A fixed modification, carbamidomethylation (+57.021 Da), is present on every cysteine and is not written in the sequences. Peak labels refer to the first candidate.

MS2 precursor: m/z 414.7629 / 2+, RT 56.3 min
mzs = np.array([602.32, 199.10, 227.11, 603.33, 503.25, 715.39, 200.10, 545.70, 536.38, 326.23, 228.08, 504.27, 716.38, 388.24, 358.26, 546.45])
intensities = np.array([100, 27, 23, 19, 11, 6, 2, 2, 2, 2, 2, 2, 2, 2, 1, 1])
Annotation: y3 = 388.24; y4 = 503.25; y5 = 602.32; y6 = 715.39; b2 = 227.11; b3 = 326.23; a2 = 199.10; y4+i = 504.27; y5+i = 603.33; y6+i = 716.38
Proposed peptide: LLVDQLK (very high, 99%)
Modifications: none
Theoretical neutral mass: 827.5117 Da
Mass error: -0.5 ppm
Backbone bonds with an ion: 4 of 6
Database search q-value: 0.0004
Protein's organism: Mesomycoplasma hyopneumoniae
Precursor neutral mass: 827.511 Da
Order not fixed by the main ion series: Q5-K7

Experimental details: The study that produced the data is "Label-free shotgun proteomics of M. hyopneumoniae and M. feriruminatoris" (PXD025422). Species in the dataset: Mesomycoplasma hyopneumoniae 232 and Mycoplasma feriruminatoris. Whole-proteome label-free shotgun comparison of a slow-growing mycoplasma (M. hyopneumoniae) and a fast-growing one (M. feriruminatoris) to study proteome features linked to growth rate. Cells of each species were grown in their own medium, lysed with urea or SDS buffer, with two biological replicates per condition and species. Sample conditions: strain: 232; material: cells; medium: Hayflick medium without glucose with 0.5% sodium pyruvate; time: 48 h growth. Protease for the digest: trypsin. Run on LTQ Orbitrap Velos, fragmented with CID. The fragment scans are low resolution (about ±0.5 m/z).